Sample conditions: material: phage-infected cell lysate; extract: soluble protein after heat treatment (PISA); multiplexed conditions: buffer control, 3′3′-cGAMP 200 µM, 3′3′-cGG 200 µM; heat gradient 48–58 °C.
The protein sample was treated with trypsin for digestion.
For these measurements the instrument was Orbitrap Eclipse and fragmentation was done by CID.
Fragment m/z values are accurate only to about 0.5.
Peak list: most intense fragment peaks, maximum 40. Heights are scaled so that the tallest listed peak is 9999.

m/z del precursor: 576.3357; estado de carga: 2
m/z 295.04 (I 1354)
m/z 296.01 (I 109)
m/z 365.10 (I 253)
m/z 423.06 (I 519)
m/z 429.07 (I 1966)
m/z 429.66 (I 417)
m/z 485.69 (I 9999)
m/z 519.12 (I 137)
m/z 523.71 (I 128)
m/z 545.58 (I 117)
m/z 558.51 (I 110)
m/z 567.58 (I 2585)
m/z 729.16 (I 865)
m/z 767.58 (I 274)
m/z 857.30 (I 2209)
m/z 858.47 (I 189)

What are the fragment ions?
295.04 is y2 +LY; 423.06 is y3 +Q; 729.16 is b4; 857.30 is b5 +Q; 858.47 is b5 M+1

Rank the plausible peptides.
- (tmtpro)-VDPIQLY (confidence 95%)